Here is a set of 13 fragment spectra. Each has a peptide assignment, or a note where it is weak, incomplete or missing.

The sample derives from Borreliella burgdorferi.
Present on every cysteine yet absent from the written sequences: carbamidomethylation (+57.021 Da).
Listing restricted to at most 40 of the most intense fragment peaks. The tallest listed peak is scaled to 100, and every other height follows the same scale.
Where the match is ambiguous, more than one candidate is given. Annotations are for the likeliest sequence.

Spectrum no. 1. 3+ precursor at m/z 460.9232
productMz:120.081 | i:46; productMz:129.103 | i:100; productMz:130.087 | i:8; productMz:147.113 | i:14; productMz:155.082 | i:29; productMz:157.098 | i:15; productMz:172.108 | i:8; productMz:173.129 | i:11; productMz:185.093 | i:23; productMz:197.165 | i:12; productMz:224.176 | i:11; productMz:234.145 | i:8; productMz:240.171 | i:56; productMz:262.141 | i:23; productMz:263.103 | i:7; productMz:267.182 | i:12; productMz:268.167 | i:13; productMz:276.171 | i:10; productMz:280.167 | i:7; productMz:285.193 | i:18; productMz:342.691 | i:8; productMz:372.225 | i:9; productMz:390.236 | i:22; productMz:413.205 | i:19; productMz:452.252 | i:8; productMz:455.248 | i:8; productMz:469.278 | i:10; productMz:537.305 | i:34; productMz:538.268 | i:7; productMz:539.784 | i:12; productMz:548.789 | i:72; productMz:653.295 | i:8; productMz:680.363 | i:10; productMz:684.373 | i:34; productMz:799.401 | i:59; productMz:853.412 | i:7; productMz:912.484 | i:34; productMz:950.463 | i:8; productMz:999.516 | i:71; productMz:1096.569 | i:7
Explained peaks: -
Proposed peptides: no confident match

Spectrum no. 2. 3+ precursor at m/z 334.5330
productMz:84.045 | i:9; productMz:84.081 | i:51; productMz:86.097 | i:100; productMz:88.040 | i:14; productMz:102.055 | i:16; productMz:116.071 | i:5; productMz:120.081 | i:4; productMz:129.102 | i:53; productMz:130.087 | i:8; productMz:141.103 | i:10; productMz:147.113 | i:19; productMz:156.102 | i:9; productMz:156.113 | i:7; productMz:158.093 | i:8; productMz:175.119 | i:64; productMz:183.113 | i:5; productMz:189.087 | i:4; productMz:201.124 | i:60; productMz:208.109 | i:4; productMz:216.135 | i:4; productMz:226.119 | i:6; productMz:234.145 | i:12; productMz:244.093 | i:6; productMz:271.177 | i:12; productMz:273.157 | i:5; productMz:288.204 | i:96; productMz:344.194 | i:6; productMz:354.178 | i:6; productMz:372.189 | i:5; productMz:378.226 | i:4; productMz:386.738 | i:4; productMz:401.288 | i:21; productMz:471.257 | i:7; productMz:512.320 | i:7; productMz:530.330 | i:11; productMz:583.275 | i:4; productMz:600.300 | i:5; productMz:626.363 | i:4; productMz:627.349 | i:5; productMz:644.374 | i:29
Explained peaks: immonium E-H2O at 84.045, immonium K-NH3 at 84.081, immonium L/I at 86.097, immonium E at 102.055, y1-NH3 at 158.093, y1 at 175.119, a2 at 201.124, internal NE at 244.093, y2-NH3 at 271.177, y2 at 288.204, internal KNE-H2O at 354.178, internal KNE at 372.189, y6-NH3²⁺ at 378.226, y6²⁺ at 386.738, y3 at 401.288, b4 at 471.257, y4-H2O at 512.320, y4 at 530.330, b5-NH3 at 583.275, b5 at 600.300, y5-H2O at 626.363, y5-NH3 at 627.349, y5 at 644.374
Proposed peptides:
* LN[Deamidated]KNEIIR at M+1, 99%
Mods: deamidation on N2
Share of listed intensity explained: 75%
Order not shown by the fragments: L1-N2

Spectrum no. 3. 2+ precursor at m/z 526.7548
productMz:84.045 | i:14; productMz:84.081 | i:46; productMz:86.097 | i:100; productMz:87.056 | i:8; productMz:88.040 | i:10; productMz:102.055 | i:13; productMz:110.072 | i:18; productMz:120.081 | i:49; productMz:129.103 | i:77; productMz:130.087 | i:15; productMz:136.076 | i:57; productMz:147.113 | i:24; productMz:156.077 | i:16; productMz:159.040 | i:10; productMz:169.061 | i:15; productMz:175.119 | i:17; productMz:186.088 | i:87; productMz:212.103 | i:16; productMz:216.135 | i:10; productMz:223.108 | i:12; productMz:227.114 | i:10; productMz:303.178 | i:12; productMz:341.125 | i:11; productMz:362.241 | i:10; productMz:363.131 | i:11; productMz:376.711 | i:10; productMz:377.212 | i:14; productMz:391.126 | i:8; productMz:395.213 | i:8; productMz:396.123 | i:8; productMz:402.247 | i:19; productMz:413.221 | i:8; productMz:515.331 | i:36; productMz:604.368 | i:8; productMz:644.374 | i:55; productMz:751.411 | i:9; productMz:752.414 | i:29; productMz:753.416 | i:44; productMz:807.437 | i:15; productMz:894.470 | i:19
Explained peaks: immonium E-H2O at 84.045, immonium L/I at 86.097, immonium D at 88.040, immonium E at 102.055, immonium Y at 136.076, y1 at 175.119, y2 at 303.178, y6-H2O²⁺ at 395.213, y3 at 402.247, y4 at 515.331, y5 at 644.374, y6 at 807.437, y7 at 894.470
Proposed peptides:
* [Acetyl]-DSYELVQR at M+1, 99%
Mods: acetylation on the N-terminus
Share of listed intensity explained: 39%
Order not shown by the fragments: none

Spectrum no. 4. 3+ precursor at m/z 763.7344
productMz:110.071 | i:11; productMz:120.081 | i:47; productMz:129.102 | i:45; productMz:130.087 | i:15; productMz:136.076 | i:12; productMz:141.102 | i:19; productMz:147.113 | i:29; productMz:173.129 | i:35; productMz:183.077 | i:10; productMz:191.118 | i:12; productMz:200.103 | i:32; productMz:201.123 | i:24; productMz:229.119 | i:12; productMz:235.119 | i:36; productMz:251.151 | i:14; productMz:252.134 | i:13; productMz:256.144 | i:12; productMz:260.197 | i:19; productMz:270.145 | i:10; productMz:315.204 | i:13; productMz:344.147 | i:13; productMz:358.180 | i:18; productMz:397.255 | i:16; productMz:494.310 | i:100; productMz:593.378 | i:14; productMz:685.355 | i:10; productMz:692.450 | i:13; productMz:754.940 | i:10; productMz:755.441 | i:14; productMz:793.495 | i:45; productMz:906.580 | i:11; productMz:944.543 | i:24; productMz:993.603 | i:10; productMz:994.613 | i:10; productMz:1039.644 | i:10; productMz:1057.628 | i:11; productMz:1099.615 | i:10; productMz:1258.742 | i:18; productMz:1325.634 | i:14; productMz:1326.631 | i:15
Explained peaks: immonium H at 110.071, immonium F at 120.081, y1-H2O at 129.102, y1-NH3 at 130.087, y1 at 147.113, a2 at 201.123, b2 at 229.119, internal PH at 235.119, internal HL at 251.151, y2 at 260.197, b3 at 344.147, internal PLM[Oxidation] at 358.180, y3 at 397.255, y4 at 494.310, y5 at 593.378, y6 at 692.450, y7 at 793.495, y8 at 906.580, y9 at 993.603, y9+i at 994.613
Proposed peptides:
* LDDPLM[Oxidation]TLSFM[Oxidation]SLTVVPHLK, 99%
Mods: oxidation on M6 and oxidation on M11
Share of listed intensity explained: 62%
Order not shown by the fragments: L1-D2, P4-M11

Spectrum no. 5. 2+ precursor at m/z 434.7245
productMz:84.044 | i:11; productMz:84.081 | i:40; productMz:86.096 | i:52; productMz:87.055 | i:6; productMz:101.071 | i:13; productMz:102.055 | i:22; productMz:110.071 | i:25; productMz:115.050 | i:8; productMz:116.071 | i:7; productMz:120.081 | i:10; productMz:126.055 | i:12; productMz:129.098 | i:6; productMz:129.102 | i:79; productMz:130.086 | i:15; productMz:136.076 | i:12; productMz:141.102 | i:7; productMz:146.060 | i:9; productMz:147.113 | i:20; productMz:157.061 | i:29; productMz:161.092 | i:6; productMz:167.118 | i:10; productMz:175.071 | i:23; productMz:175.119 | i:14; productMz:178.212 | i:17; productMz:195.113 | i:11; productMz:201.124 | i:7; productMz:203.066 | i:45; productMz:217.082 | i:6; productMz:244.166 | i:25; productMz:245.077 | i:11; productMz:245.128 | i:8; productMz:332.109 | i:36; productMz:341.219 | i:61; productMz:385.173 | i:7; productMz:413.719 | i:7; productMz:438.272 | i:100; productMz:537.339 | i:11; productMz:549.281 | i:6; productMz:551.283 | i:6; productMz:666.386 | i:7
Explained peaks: immonium K-NH3 at 84.081, immonium L/I at 86.096, y1-H2O at 129.102, y1-NH3 at 130.086, immonium Y at 136.076, y1 at 147.113, a2 at 175.071, b2 at 203.066, y3 at 438.272, y5 at 666.386
Proposed peptides:
* N[Deamidated]SLN[Deamidated]YKK, 99%
Mods: deamidation on N1 and deamidation on N4
Share of listed intensity explained: 49%
Order not shown by the fragments: N1-S2, L3-N4, Y5-K6

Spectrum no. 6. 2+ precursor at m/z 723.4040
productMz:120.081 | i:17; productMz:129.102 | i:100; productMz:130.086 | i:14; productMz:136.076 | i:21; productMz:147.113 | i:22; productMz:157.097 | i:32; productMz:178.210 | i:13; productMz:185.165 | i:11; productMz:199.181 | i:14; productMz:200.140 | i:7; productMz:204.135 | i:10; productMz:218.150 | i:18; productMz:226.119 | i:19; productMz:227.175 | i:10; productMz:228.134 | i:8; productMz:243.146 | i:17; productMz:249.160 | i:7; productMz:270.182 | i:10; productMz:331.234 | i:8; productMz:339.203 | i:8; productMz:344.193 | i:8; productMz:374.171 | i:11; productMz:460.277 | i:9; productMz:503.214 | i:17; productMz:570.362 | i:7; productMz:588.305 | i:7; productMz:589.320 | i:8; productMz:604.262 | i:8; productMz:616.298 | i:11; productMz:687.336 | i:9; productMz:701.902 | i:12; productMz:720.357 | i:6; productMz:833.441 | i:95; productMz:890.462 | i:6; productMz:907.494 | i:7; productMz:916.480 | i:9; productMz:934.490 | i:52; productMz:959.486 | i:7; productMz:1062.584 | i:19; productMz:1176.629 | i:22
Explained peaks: immonium F at 120.081, y1-H2O at 129.102, y1-NH3 at 130.086, y1 at 147.113, y2-H2O at 200.140, y2 at 218.150, internal LN at 228.134, internal NK at 243.146, y3 at 331.234, internal NKT at 344.193, internal PFE at 374.171, y4 at 460.277, internal PFEE at 503.214, y5 at 589.320, internal PFEEL at 616.298, internal PFEELA at 687.336, y7 at 833.441, y8-H2O at 916.480, y8 at 934.490, y9 at 1062.584, y10 at 1176.629
Proposed peptides:
* [Acetyl]-LLNKTPFEELAK at M+1, 98%
Mods: acetylation on the N-terminus
Share of listed intensity explained: 69%
Order not shown by the fragments: L1-L2, P6-F7

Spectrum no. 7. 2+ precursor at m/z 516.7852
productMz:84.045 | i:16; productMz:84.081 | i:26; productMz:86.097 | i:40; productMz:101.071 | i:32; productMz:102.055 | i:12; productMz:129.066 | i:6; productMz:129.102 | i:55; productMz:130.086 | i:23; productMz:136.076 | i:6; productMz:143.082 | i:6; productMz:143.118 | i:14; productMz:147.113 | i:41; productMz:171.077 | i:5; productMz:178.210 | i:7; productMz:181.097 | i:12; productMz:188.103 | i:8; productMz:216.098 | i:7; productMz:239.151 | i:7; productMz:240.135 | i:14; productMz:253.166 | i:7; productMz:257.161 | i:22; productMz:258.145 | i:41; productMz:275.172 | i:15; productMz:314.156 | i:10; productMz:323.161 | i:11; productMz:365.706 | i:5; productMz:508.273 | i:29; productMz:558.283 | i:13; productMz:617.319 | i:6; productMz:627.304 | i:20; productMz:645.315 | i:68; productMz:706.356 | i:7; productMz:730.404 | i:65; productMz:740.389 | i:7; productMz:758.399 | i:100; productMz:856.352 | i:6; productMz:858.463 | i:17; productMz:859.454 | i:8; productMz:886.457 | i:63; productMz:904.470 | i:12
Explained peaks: -
Proposed peptides: unassigned

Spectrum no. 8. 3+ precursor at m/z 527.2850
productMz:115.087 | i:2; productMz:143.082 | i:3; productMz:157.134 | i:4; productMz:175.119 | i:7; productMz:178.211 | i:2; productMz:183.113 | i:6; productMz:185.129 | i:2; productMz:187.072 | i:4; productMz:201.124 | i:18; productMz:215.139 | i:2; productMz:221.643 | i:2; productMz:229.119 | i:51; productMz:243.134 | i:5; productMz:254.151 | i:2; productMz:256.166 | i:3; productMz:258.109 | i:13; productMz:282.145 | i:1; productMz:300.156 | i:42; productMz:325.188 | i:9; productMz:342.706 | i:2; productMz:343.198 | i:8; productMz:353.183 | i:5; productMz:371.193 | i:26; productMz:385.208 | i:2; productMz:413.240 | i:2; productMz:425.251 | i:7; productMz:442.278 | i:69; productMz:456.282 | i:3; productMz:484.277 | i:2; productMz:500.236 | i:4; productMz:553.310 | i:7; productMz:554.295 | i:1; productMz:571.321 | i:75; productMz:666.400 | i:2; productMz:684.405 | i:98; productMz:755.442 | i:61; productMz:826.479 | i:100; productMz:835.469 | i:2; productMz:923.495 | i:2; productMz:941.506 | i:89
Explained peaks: -
Proposed peptides: none found

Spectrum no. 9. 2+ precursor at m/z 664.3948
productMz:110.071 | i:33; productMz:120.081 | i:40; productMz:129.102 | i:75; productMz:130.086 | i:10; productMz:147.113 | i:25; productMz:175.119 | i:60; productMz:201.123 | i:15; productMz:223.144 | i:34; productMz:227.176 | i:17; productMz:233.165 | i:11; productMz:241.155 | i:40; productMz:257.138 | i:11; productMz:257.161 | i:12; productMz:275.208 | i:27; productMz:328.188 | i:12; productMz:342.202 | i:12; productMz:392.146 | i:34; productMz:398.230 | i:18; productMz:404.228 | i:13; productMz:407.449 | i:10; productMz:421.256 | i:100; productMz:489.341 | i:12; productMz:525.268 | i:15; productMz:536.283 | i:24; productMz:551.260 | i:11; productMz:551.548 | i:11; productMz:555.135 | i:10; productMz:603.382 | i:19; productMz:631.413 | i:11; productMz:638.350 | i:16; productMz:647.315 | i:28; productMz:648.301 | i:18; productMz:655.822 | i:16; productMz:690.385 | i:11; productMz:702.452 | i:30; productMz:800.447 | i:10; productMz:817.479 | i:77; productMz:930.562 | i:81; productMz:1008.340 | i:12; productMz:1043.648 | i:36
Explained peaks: -
Proposed peptides: unassigned

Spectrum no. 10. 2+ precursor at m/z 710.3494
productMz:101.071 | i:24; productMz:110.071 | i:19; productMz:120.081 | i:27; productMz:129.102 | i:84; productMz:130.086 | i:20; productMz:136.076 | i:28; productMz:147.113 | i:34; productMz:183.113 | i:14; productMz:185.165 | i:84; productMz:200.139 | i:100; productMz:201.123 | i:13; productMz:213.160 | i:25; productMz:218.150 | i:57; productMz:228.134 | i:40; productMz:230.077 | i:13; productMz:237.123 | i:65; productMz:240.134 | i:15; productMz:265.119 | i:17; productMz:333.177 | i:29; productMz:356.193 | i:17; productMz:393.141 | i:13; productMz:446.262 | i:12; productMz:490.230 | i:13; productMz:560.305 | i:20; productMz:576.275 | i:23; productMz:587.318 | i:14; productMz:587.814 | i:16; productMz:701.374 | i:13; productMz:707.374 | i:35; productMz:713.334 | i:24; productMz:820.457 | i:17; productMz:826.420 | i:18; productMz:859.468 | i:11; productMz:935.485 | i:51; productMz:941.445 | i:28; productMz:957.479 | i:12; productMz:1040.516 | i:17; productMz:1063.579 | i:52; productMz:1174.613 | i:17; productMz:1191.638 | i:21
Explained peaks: immonium F at 120.081, y1-H2O at 129.102, y1-NH3 at 130.086, immonium Y at 136.076, y1 at 147.113, y2-H2O at 200.139, y2-NH3 at 201.123, y2 at 218.150, y4 at 446.262, internal FNVE at 490.230, y5 at 560.305, y6 at 707.374, b5 at 713.334, y9 at 1063.579
Proposed peptides:
* IY[Phospho]N[Deamidated]LKFNVEAK, 90%
* IY[Phospho]N[Deamidated]KLFNVEAK, 5%
Mods: phosphorylation on Y2 and deamidation on N3
Share of listed intensity explained: 45%
Order not shown by the fragments: I1-Y2, N3-K5, V8-E9

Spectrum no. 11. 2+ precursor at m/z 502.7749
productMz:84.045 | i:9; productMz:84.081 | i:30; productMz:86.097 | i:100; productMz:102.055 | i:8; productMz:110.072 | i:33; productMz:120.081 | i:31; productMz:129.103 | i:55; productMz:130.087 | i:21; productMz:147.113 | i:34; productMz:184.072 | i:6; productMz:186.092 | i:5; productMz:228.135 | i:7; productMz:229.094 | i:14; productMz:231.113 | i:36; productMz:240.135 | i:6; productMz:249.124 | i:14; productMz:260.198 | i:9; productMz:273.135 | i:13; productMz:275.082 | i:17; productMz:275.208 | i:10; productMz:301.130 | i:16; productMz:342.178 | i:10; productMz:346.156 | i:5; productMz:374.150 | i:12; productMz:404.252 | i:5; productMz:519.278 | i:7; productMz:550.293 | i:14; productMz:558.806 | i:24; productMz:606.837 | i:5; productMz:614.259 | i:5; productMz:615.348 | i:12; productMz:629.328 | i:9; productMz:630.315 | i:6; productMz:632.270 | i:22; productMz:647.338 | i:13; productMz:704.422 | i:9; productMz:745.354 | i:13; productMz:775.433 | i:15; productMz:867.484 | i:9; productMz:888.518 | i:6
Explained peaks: -
Proposed peptides: unknown

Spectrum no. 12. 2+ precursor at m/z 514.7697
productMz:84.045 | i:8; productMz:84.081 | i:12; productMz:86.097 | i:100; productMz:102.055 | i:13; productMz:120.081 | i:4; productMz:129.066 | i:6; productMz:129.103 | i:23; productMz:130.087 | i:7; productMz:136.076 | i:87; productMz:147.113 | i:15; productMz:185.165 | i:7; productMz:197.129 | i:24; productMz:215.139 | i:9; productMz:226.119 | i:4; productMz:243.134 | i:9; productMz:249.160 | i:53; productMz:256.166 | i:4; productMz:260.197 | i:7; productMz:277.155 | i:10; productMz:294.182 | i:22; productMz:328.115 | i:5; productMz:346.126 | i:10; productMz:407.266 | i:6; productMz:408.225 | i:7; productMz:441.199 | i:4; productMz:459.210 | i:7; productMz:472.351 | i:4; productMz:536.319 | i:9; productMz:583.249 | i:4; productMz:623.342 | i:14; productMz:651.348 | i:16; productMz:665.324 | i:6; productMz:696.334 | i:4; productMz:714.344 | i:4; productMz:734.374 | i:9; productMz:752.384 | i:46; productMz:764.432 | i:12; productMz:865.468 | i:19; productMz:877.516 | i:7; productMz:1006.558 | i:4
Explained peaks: immonium K-NH3 at 84.081, immonium L/I at 86.097, immonium F at 120.081, y1-H2O at 129.103, y1-NH3 at 130.087, immonium Y at 136.076, y1 at 147.113, internal LT-H2O at 197.129, internal LT at 215.139, a2 at 249.160, b2 at 277.155, y3 at 408.225, y4 at 536.319, y5 at 651.348
Proposed peptides:
* YLTN[Deamidated]KFNK, 90%
Mods: deamidation on N4
Share of listed intensity explained: 61%
Order not shown by the fragments: Y1-L2, F6-N7

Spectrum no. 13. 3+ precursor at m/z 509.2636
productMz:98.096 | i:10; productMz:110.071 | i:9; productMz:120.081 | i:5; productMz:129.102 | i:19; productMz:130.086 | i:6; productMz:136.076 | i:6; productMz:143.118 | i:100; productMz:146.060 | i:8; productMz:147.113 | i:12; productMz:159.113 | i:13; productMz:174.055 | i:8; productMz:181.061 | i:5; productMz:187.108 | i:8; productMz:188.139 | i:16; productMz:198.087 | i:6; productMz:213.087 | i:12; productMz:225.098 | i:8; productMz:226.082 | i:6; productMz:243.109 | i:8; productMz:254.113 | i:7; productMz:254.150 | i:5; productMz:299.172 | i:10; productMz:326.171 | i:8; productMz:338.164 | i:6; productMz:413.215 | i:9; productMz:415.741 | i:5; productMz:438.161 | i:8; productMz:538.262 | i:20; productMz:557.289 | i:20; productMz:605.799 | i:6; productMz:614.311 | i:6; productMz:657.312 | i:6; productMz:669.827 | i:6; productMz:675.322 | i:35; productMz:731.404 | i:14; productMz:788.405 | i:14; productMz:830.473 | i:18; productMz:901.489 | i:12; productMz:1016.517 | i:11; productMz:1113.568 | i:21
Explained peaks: -
Proposed peptides: no peptide assigned